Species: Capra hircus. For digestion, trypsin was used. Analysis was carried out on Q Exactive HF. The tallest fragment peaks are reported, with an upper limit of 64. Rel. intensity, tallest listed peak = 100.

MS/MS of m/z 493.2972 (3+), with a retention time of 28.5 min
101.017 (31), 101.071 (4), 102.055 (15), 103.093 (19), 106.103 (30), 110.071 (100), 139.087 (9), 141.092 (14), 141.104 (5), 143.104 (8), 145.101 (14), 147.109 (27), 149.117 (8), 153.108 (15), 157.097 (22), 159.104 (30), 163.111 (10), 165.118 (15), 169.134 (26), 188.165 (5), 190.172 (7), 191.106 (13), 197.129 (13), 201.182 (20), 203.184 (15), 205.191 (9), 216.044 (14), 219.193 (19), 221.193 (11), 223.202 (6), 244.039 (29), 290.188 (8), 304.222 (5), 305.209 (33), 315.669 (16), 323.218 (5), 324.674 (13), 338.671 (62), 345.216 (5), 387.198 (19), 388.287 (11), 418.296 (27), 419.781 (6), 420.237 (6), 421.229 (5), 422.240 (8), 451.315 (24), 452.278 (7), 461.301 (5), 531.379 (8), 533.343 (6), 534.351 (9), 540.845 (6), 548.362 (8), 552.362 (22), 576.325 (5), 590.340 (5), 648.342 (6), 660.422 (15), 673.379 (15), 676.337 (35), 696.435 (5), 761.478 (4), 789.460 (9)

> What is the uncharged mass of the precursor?
M = (m/z − 1.00728) × 3 = 1476.870 Da.

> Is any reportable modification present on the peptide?
Yes. On the peptide: an iTRAQ 8-plex tag on the N-terminus and an iTRAQ 8-plex tag on K7.

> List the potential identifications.
1) [iTRAQ8plex]-LLEEHTK[iTRAQ8plex] | 0.98

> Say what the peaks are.
102.055 (immonium E); 110.071 (immonium H); 305.209 (cleaved tag); 345.216 (y_3++); 418.296 (b_1); 451.315 (y_1); 531.379 (b_2); 534.351 (y_2-H2O); 552.362 (y_2); 660.422 (b_3); 789.460 (b_4)

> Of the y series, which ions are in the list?
y1, y2 and y3.

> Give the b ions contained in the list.
b1, b2, b3 and b4.

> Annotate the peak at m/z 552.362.
The peak at m/z 552.362 comes from y_2, that is, the last 2 residues (TK), charge 1+.

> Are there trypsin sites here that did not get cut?
No site was missed.